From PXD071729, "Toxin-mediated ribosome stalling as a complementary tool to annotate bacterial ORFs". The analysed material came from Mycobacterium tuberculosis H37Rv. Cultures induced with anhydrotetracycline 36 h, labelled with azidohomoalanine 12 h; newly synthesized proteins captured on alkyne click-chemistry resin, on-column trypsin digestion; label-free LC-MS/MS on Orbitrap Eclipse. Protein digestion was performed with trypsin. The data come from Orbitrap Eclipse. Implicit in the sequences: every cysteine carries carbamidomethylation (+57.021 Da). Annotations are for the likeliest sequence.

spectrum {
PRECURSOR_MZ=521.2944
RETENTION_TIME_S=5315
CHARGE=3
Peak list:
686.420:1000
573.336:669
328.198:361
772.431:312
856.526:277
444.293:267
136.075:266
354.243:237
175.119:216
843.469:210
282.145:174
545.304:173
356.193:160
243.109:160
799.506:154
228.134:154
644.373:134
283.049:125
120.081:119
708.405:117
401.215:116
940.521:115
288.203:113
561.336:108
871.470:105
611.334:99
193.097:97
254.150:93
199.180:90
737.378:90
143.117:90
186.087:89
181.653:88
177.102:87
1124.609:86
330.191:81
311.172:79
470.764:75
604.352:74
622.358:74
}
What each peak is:
y1: 175.119
y2: 288.203
y4: 545.304
y5: 644.373
y7: 772.431
y8: 843.469
y9: 940.521
y9^2: 470.764
y11: 1124.609
y12^2: 611.334
b2: 228.134
b6: 622.358
b6-18: 604.352
int(PPS): 282.145
Assignment: VQLPPSPAGAVQELR
Estimated probability: 99%
Close rivals: none
Theoretical neutral mass: 1560.8624 Da
Mass error: -0.7 ppm
Matched intensity: 28%
Bonds covered: 10 of 14
Protein: Possible protease IV SppA (Endopeptidase IV) (Signal peptide peptidase) (sppA, P95072)
Species: Mycobacterium tuberculosis
Precursor neutral mass: 1560.861 Da
Likely interfering peptide: GGAGLIEAVVR, 2+, precursor 521.31. Ions: b3 186.087, b4 243.109, b5 356.193, y4 444.293, y5 573.336, y6 686.420, y7 799.506, y8 856.526